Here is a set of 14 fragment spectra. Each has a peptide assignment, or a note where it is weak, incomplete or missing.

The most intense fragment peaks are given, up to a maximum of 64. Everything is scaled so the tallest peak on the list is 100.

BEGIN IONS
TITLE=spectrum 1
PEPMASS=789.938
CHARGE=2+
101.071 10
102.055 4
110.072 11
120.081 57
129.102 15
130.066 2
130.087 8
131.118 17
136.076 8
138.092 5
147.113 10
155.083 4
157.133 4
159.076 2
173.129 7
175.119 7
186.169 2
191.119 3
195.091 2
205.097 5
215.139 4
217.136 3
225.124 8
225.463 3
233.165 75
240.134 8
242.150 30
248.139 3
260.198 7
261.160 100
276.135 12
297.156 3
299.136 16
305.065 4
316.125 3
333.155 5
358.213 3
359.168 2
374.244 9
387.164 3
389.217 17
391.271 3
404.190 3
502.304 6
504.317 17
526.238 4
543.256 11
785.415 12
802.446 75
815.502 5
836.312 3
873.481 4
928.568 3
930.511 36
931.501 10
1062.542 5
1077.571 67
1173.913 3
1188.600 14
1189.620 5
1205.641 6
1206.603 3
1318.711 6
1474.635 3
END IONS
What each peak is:
- 147.11: y1 +K
- 260.20: y2 +L
- 1077.57: y10
- 1318.71: y12 +QL
- 261.16: b2 +IF
- 389.22: b3 +Q
- 502.30: b4 +L
- 129.10: y1-18
- 130.09: y1-17
- 930.51: y9-18
- 931.50: y9-17
- 233.17: a2
- 159.08: internal SA
- 242.15: internal QL
- 248.14: internal FQ-28
- 276.14: internal FQ
- 101.07: imm. Q
- 102.06: imm. E
- 120.08: imm. F
Peptide: IFQLESAGMRSVLK
How sure: 35%
Other contenders: anything else (65%)
Measured neutral mass: 1577.861 Da

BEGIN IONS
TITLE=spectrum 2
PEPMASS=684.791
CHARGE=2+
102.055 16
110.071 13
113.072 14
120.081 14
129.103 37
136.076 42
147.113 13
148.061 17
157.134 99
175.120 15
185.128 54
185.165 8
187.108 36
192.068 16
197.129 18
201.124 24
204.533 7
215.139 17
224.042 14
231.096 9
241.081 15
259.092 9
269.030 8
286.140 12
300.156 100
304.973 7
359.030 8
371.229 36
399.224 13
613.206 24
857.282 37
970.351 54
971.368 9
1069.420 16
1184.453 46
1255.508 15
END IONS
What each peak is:
- 148.06: y1 +E
- 613.21: y5
- 857.28: y7 +ED
- 970.35: y8 +I
- 1069.42: y9 +V
- 1184.45: y10 +D
- 1255.51: y11 +A
- 185.13: b2 +LA
- 300.16: b3 +D
- 399.22: b4 +V
- 259.09: y2-18
- 157.13: a2
- 371.23: a4
- 286.14: internal ADV
- 102.06: imm. E
Peptide: LADVIEDGEQEE + a sodium ion in place of a proton (+21.982 Da) (site open)
How sure: 90%
From protein: HPr kinase/phosphorylase (hprK, O34483) | Taxon: Bacillus subtilis | Measured neutral mass: 1367.567 Da

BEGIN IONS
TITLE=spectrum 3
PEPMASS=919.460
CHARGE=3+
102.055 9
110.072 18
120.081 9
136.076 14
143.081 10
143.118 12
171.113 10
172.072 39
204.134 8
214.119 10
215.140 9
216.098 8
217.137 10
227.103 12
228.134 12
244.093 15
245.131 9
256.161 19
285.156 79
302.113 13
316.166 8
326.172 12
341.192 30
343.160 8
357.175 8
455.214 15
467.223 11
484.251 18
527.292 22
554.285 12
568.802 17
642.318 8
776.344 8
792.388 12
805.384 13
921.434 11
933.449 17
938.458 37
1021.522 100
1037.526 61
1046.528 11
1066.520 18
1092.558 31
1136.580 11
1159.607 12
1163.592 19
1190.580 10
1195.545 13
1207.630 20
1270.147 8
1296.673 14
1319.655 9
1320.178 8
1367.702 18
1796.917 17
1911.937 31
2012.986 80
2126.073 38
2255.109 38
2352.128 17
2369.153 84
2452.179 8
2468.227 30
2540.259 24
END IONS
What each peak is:
- 1021.52: y9
- 1092.56: y10 +A
- 1163.59: y11 +A
- 1911.94: y18
- 172.07: b2 +NG
- 285.16: b3 +I
- 316.17: internal PFA
- 102.06: imm. E
- 120.08: imm. F
- 136.08: imm. Y
Peptide: NGIPFAMINASYAELAAPSFTLDDVK selected as M+1
How sure: 60%
Other contenders: anything else (40%)
Measured neutral mass: 2755.358 Da (M+1 peak)

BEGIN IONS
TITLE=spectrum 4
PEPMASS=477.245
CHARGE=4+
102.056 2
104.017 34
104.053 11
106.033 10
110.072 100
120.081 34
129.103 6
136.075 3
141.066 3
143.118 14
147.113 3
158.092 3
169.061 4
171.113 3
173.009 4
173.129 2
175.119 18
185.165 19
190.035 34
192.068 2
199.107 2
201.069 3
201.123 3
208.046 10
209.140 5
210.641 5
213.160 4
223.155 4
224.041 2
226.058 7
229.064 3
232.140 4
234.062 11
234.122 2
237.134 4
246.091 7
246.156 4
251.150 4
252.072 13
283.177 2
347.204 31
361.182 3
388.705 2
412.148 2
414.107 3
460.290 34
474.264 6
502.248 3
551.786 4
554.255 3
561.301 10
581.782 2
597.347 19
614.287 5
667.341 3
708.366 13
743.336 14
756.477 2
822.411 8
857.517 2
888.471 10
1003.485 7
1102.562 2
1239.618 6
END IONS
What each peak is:
- 175.12: y1 +R
- 246.16: y2 +A
- 347.20: y3 +T
- 460.29: y4 +I
- 597.35: y5 +H
- 888.47: y8 +SGF
- 502.25: y9^2+ +D
- 1102.56: y10 +V
- 551.79: y10^2+
- 1239.62: y11 +H
- 171.11: b2 +GI
- 554.26: b6
- 667.34: b7 +L
- 581.78: b12^2+
- 158.09: y1-17
- 143.12: a2
- 141.07: internal T[Dehydrated]G
- 209.14: internal HV-28
- 223.16: internal LH-28
- 237.13: internal HV
- 251.15: internal LH
- 102.06: imm. E
- 110.07: imm. H
- 120.08: imm. F
Peptide: GIT[Dehydrated]GENLHVDSGFHITAR
How sure: 65%
Other contenders: GITGE[Dehydrated]NLHVDSGFHITAR (25%); anything else (10%)
From protein: Enoyl-[acyl-carrier-protein] reductase [NADH] FabI (fabI, P54616) | Taxon: Bacillus subtilis | Measured neutral mass: 1904.951 Da

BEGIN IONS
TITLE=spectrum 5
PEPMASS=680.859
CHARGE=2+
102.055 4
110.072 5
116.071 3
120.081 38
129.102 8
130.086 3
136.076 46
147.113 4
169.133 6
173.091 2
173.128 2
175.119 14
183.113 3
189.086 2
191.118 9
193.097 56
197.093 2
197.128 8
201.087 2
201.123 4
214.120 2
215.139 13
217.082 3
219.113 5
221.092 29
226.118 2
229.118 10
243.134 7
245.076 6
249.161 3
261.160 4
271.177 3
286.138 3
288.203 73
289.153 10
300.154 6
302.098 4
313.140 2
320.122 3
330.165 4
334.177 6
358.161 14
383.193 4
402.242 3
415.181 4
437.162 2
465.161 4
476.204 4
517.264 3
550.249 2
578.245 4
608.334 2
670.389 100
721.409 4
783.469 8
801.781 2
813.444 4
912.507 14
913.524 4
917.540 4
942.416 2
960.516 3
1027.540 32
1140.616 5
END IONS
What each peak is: nothing assigned
Peptide: no confident match
Measured neutral mass: 1359.703 Da

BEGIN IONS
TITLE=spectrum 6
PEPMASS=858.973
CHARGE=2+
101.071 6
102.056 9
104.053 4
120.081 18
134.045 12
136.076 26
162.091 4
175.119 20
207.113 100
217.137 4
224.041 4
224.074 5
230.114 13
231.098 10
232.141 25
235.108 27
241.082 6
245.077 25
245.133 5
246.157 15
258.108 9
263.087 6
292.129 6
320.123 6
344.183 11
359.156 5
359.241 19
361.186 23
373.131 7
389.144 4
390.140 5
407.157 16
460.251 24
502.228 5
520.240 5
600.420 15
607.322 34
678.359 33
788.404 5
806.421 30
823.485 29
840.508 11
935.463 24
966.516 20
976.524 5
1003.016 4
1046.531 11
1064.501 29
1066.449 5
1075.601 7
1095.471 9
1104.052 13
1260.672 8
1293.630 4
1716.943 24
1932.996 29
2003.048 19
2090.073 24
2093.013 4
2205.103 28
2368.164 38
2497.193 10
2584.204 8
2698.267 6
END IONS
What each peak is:
- 976.52: y9
- 1075.60: y10 +V
- 1260.67: y12 +NA
- 231.10: b2 +TE
- 344.18: b3 +L
- 1716.94: p
- 102.06: imm. E
Peptide: TELINAVAE[Methyl]ASELSKK
How sure: 20%
Other contenders: TELINAVAEASE[Methyl]LSKK (15%); anything else (65%)
Measured neutral mass: 1715.931 Da

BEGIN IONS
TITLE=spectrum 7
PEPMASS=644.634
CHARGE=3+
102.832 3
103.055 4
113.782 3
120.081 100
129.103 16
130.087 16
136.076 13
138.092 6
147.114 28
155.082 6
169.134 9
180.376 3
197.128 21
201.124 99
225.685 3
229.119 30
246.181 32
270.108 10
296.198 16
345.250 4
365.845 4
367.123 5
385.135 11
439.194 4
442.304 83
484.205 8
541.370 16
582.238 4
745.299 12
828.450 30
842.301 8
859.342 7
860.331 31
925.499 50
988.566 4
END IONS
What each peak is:
- 147.11: y1 +K
- 246.18: y2 +V
- 345.25: y3 +V
- 442.30: y4 +P
- 541.37: y5 +V
- 828.45: y8 +GDD
- 925.50: y9 +P
- 229.12: b2 +DL
- 582.24: b5 +LSE[Cation:Al]
- 745.30: b6 +Y
- 860.33: b7 +D
- 129.10: y1-18
- 130.09: y1-17
- 201.12: a2
- 155.08: internal PG
- 169.13: internal VP-28
- 197.13: internal VP
- 270.11: internal PGD
- 296.20: internal VPV
- 385.14: internal PGDD
- 484.21: internal PGDDV
- 120.08: imm. F
- 136.08: imm. Y
Peptide: DLLSEYDFPGDDVPVVK and an aluminium ion in place of three protons (+23.958 Da), position not fixed by the fragments
How sure: 90%
From protein: Elongation factor Tu (tuf, P33166) | Taxon: Bacillus subtilis | Measured neutral mass: 1930.880 Da

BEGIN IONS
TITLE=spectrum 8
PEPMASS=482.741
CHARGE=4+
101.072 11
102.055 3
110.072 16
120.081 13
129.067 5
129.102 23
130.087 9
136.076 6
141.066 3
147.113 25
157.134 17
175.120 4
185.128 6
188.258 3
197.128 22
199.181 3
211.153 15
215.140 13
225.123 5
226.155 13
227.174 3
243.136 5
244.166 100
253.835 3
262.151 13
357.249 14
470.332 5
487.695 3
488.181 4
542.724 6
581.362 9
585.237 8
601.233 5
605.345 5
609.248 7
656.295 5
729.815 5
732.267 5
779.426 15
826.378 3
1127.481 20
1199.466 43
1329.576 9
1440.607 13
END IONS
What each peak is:
- 147.11: y1 +K
- 244.17: y2 +P
- 357.25: y3 +I
- 470.33: y4 +I
- 243.14: b2 +EL
- 487.70: b8^2+
- 609.25: b10^2+ +QD
- 729.82: b12^2+ +IQ
- 129.10: y1-18
- 130.09: y1-17
- 226.16: y2-18
- 581.36: y5-17
- 225.12: b2-18
- 542.72: b9-18^2+
- 1199.47: b10-18
- 1440.61: b12-18
- 102.06: a1
- 215.14: a2
- 199.18: internal LL-28
- 227.17: internal LL
- 101.07: imm. Q
- 110.07: imm. H
Peptide: ELLEEHNAQDIQIIPK with a calcium ion in place of two protons (+37.947 Da) (unlocalised)
How sure: 40%
Other contenders: anything else (60%)
Measured neutral mass: 1926.935 Da

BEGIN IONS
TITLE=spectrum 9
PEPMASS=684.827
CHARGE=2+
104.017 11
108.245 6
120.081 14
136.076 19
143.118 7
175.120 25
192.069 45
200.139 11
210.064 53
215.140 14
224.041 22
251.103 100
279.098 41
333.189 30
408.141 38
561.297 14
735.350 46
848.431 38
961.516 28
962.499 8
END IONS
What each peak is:
- 735.35: y9
- 848.43: y10 +L
- 961.52: y11 +L
- 408.14: b3 +YED
- 200.14: y2-18
- 136.08: imm. Y
Peptide: YEDLLAGGGM[Oxidation]AGAK
How sure: 55%
Other contenders: anything else (45%)
Measured neutral mass: 1367.639 Da

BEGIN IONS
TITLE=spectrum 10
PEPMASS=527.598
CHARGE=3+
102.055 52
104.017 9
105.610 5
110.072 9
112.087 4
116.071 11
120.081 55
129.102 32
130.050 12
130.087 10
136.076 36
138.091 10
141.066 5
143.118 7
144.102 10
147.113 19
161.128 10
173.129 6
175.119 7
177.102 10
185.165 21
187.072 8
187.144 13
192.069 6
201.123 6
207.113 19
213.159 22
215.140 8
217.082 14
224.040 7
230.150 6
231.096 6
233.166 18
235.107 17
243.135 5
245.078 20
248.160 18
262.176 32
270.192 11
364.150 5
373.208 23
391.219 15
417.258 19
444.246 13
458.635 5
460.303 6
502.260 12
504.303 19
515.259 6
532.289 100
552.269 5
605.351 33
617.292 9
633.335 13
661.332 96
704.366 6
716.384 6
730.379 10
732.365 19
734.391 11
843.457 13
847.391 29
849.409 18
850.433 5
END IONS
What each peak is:
- 147.11: y1 +K
- 248.16: y2 +T
- 391.22: y3 +E[Methyl]
- 504.30: y4 +L
- 605.35: y5 +T
- 734.39: y6 +E
- 849.41: y7 +D
- 270.19: b2 +RL
- 417.26: b3 +F
- 532.29: b4 +D
- 661.33: b5 +E
- 732.37: b6 +A
- 847.39: b7 +D
- 129.10: y1-18
- 130.09: y1-17
- 230.15: y2-18
- 116.07: y2-17^2+
- 373.21: y3-18
- 716.38: y6-18
- 515.26: b4-17
- 633.34: a5
- 187.07: internal AD
- 187.14: internal TL-28
- 215.14: internal TL
- 217.08: internal DE-28
- 231.10: internal ET
- 245.08: internal DE
- 102.06: imm. E
- 112.09: imm. R-17
- 120.08: imm. F
Peptide: RLFDEADETLE[Methyl]TK
How sure: 90%
Elemental formula: C68H109N17O26 | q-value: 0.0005 | From protein: Malonyl CoA-acyl carrier protein transacylase (fabD, P71019) | Taxon: Bacillus subtilis | Measured neutral mass: 1579.772 Da

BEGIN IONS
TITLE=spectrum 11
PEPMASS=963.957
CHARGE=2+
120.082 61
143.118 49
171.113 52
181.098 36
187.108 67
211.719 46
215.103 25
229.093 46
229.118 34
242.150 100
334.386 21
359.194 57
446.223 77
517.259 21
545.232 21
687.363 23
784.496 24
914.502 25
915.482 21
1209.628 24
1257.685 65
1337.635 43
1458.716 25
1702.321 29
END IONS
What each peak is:
- 359.19: y3 +PDK
- 446.22: y4 +S
- 517.26: y5 +A
- 687.36: y7 +GL
- 914.50: y9 +NI
- 1337.64: y12 +EYM
- 215.10: b2 +DV
- 187.11: a2
- 143.12: internal IG-28
- 171.11: internal IG
- 229.09: internal NN
- 242.15: internal GLA
- 120.08: imm. F
Peptide: DVNNFEYMNIGLASPDK
How sure: 90%
Elemental formula: C84H127N21O29S | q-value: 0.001 | From protein: DNA-directed RNA polymerase subunit beta' (rpoC, P37871) | Taxon: Bacillus subtilis | Measured neutral mass: 1925.899 Da

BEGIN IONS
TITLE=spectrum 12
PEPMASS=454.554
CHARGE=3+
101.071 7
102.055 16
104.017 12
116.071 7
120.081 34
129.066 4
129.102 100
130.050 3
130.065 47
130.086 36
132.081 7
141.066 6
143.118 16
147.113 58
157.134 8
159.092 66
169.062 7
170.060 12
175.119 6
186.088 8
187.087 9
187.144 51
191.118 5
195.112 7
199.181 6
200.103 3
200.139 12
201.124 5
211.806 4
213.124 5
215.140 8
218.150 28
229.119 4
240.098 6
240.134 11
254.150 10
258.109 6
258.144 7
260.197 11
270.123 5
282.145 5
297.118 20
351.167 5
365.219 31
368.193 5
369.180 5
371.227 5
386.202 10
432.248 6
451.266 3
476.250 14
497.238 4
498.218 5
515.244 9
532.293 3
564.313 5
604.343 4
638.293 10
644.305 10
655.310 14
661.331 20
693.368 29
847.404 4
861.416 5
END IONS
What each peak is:
- 147.11: y1 +K
- 218.15: y2 +A
- 365.22: y3 +F
- 564.31: y5 +AQ
- 661.33: y6 +N[Ammonia-loss]
- 847.40: y7 +W
- 258.14: b2 +KE
- 386.20: b3 +Q
- 515.24: b4 +E
- 351.17: b5^2+ +W
- 129.10: y1-18
- 130.09: y1-17
- 200.14: y2-18
- 201.12: y2-17
- 476.25: y4-17
- 644.31: y6-17
- 240.13: b2-18
- 368.19: b3-18
- 369.18: b3-17
- 497.24: b4-18
- 498.22: b4-17
- 141.07: internal N[Ammonia-loss]A-28
- 169.06: internal N[Ammonia-loss]A
- 200.10: internal AQ
- 240.10: internal EQ-18
- 258.11: internal EQ
- 297.12: internal N[Ammonia-loss]AQ
- 101.07: imm. Q
- 102.06: imm. E
- 120.08: imm. F
- 159.09: imm. W
Peptide: KEQEWN[Ammonia-loss]AQFAK
How sure: 70%
Other contenders: anything else (30%)
Measured neutral mass: 1360.640 Da

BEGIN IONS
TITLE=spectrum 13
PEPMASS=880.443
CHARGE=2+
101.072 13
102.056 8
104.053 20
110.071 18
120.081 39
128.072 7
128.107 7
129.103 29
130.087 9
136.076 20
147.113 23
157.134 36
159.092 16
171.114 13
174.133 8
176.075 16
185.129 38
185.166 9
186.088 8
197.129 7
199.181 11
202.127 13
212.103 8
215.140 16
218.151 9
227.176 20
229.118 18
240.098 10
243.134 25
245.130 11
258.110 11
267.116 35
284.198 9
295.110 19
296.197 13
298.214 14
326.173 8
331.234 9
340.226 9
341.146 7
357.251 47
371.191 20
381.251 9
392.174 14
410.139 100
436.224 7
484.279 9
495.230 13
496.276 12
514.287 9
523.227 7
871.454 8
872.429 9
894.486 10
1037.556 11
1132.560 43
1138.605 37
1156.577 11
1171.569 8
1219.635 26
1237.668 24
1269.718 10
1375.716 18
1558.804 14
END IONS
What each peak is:
- 147.11: y1 +K
- 218.15: y2 +A
- 331.23: y3 +I
- 894.49: y8
- 1037.56: y9 +E[Methyl]
- 1138.61: y10 +T
- 1237.67: y11 +V
- 295.11: b2 +MY
- 410.14: b3 +D
- 523.23: b4 +I
- 129.10: y1-18
- 130.09: y1-17
- 267.12: a2
- 495.23: a4
- 871.45: p-18^2+
- 298.21: internal IIA
- 102.06: imm. E
- 104.05: imm. M
- 136.08: imm. Y
Peptide: MYDIVTE[Methyl]GTYEIIAK
How sure: 40%
Other contenders: MYDIVTE[Methyl]GTYELIAK (40%); anything else (20%)
Measured neutral mass: 1758.871 Da

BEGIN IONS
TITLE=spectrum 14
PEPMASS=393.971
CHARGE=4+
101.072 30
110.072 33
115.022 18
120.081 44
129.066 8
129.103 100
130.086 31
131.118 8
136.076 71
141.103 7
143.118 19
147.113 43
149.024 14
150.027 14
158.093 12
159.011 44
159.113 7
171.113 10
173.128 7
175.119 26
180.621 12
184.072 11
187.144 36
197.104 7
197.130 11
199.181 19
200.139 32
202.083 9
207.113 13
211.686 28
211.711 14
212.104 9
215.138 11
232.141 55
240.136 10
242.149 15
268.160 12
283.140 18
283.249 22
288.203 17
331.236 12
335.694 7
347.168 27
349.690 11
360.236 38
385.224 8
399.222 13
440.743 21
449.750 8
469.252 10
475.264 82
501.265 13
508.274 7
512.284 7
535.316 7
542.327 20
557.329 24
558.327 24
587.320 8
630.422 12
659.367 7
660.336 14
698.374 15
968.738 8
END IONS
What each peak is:
- 147.11: y1 +K
- 360.24: y3 +GR
- 180.62: y3^2+
- 475.26: y4 +N[Deamidated]
- 535.32: b4
- 268.16: b4^2+
- 698.37: b5 +Y
- 349.69: b5^2+
- 399.22: b6^2+ +V
- 449.75: b7^2+ +T
- 129.10: y1-18
- 130.09: y1-17
- 440.74: b7-18^2+
- 101.07: imm. Q
- 110.07: imm. H
- 136.08: imm. Y
Peptide: HRLQYVTTVN[Deamidated]GRK
How sure: 85%
Other contenders: anything else (15%)
Elemental formula: C68H113N23O20 | From protein: UDP-N-acetylmuramoylalanine--D-glutamate ligase (murD, Q03522) | Taxon: Bacillus subtilis | Measured neutral mass: 1571.855 Da

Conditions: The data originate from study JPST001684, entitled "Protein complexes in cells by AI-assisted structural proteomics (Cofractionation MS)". The biological material was derived from Bacillus subtilis subsp. subtilis str. 168. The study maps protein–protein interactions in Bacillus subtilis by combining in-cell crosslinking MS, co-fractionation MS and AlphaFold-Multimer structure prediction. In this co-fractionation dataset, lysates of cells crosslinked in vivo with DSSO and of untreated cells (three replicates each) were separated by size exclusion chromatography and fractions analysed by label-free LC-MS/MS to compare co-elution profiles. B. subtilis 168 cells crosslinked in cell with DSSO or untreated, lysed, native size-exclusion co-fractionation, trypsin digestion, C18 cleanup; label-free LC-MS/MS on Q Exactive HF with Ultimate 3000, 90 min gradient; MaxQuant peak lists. The sample was digested using trypsin.